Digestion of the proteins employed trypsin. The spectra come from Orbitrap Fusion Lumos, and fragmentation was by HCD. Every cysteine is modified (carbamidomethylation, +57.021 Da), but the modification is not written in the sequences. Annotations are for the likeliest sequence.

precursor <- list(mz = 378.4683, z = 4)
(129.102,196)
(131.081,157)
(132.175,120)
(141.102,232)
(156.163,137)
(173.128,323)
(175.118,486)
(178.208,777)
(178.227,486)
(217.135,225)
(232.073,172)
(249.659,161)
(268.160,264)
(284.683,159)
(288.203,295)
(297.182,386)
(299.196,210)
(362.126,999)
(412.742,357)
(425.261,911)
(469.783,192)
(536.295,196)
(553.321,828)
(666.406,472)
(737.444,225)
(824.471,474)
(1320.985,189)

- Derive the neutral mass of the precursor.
  1509.844 Da, i.e. (m/z − 1.00728) × 4.

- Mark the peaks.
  [(425.26, "y3"), (553.32, "y4"), (175.12, "y1"), (824.47, "y7"), (666.41, "y5"), (412.74, "y7^2"), (173.13, "a2"), (288.20, "y2"), (737.44, "y6"), (536.30, "y4-NH3")]

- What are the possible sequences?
  LSK(gg)MLSALQHLR
How sure: 99%

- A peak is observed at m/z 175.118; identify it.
  m/z 175.118 is labelled y1, which refers to the last residue (R), charge 1+.

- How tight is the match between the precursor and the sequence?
  A theoretical m/z of 378.4685 puts the error at -0.6 ppm.

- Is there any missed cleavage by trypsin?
  There are none.

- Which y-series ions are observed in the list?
  y1, y2, y3, y4, y5, y6 and y7.